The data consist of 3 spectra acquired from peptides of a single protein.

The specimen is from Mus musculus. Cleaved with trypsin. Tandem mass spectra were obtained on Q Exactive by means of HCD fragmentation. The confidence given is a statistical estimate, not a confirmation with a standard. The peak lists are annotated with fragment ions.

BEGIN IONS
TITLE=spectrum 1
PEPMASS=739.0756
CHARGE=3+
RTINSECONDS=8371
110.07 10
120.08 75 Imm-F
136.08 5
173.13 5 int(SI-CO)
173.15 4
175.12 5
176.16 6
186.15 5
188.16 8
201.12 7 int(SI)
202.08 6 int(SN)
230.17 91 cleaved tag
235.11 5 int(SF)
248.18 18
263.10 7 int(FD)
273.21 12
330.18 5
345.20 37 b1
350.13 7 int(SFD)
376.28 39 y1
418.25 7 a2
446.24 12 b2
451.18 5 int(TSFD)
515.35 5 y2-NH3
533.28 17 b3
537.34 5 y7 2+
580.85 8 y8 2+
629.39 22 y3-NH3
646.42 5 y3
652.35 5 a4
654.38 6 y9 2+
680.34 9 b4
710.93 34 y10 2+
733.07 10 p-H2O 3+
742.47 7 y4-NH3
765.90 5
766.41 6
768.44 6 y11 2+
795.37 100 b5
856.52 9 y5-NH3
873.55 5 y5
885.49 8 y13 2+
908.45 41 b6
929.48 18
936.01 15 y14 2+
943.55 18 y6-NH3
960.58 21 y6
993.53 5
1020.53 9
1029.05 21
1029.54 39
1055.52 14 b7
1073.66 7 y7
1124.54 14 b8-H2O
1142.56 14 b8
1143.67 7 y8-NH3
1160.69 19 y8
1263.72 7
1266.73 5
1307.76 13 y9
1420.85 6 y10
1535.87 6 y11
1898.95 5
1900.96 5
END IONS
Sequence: [TMT6plex]-DTSFDLFSISNINRK[TMT6plex]
Confidence in the match: 99%

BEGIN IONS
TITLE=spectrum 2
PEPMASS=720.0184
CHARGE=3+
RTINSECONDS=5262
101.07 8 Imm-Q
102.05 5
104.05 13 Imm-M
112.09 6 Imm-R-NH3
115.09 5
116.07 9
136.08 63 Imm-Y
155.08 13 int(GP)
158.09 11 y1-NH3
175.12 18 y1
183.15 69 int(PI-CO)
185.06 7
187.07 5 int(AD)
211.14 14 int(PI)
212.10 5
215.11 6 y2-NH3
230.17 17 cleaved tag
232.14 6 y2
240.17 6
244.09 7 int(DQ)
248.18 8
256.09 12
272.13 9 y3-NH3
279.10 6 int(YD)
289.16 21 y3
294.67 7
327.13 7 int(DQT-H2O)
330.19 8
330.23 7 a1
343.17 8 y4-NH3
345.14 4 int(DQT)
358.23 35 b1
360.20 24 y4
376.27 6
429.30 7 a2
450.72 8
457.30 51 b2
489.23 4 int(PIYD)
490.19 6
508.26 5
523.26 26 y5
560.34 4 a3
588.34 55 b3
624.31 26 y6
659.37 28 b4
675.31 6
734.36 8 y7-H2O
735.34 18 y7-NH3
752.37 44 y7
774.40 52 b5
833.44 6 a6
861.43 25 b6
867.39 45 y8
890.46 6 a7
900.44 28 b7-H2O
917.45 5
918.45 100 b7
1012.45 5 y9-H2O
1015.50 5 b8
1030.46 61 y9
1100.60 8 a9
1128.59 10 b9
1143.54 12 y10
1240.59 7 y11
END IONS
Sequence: [TMT6plex]-QVMADSGPIYDQTYAGGR
Confidence in the match: 99%

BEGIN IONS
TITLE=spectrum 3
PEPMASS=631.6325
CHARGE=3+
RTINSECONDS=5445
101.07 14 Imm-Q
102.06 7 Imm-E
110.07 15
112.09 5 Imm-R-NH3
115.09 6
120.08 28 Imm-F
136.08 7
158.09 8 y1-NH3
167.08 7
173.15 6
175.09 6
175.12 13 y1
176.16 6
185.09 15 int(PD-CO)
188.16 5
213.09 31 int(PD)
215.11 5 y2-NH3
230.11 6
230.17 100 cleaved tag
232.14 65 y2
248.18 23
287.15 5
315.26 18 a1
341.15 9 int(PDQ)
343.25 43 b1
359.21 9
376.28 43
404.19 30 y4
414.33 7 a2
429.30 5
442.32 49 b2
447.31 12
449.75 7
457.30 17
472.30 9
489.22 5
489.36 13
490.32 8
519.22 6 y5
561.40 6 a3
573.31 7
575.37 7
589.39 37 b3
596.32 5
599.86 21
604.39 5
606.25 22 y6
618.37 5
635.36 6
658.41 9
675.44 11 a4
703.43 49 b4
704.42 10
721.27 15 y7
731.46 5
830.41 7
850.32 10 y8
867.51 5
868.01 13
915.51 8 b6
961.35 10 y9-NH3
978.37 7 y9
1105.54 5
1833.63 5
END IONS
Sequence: [TMT6plex]-LVFNPDQEDSDGDGR
Confidence in the match: 99%

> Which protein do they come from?
Thrombospondin-2 (Thbs2, Q03350).

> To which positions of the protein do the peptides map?
DTSFDLFSISNINRK (24-38), LVFNPDQEDSDGDGR (914-928), QVMADSGPIYDQTYAGGR (1132-1149).

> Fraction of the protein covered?
Sequence coverage is 4% (48 of 1172 residues).